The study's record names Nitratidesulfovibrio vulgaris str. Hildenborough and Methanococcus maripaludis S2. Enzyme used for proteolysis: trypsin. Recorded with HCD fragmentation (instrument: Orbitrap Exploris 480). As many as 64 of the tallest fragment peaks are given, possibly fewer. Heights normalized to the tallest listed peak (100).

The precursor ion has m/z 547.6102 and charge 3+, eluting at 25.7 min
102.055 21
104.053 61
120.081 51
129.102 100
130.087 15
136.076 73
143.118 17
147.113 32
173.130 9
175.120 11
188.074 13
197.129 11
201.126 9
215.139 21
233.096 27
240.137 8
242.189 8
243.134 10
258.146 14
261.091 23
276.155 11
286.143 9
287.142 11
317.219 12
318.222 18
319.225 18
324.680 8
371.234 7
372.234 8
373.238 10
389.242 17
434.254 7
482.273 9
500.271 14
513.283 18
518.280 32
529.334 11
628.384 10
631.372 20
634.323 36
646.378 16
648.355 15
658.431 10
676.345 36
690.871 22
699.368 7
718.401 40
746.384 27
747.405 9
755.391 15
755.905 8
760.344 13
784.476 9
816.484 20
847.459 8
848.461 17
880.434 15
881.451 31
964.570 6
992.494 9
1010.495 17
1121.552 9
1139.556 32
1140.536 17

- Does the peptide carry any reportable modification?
  No, there is none to report.

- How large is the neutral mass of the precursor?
  The value is 1639.809 Da, the product of (m/z − 1.00728) and 3.

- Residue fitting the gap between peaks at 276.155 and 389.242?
  gap=113.087; residue=leucine or isoleucine (L/I); residue mass=113.084

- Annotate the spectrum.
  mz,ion
102.055,immonium E
104.053,immonium M
129.102,y1-H2O
130.087,y1-NH3
136.076,immonium Y
147.113,y1
173.130,int(SI-CO)
201.126,int(SI)
215.139,int(EI-CO)
233.096,a2
242.189,int(IK)
243.134,int(EI)
258.146,y2-H2O
261.091,b2
276.155,y2
371.234,y3-H2O
389.242,y3
500.271,y4-H2O
518.280,y4
631.372,y5
634.323,y10^2
690.871,y11^2
718.401,y6
746.384,y12-H2O^2
755.391,y12^2
760.344,b6
881.451,y7
992.494,y8-H2O
1010.495,y8
1121.552,y9-H2O
1139.556,y9

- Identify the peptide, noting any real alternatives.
  MEIKEEYSIELEK
Confidence: 0.99
Competing matches: nothing close

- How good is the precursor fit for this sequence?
  The theoretical value, m/z 547.6078, yields a relative error of +4.4 ppm.